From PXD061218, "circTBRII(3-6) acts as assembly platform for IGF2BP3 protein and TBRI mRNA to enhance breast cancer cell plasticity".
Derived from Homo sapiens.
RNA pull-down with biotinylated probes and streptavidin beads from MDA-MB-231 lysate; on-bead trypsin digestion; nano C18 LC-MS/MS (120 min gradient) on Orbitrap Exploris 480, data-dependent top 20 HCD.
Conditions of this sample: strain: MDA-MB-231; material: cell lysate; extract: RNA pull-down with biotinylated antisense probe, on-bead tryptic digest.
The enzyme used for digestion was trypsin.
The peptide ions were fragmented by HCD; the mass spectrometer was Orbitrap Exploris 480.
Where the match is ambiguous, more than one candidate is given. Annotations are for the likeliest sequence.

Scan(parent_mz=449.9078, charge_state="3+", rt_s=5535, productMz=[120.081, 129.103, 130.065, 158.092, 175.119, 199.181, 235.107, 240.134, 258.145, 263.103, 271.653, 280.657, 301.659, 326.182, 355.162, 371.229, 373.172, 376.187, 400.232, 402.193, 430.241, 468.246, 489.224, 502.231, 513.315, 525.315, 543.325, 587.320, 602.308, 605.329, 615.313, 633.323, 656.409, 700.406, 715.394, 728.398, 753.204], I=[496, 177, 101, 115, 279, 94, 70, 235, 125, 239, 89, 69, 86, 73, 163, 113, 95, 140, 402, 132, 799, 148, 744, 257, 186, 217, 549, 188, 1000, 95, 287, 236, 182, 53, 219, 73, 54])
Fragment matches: 175.119 y1 +R; 633.323 y5; 373.172 b4; 602.308 b6 +KT; 301.659 b6++; 715.394 b7 +L; 158.092 y1-NH3; 502.231 y4-H2O; 615.313 y5-H2O; 728.398 y6-H2O; 355.162 b4-H2O; 258.145 a3
Sequences that fit:
* VADSKTLLESER | 85%
Modifications: none; Chemical formula: C56H98N16O22; Intensity explained: 34%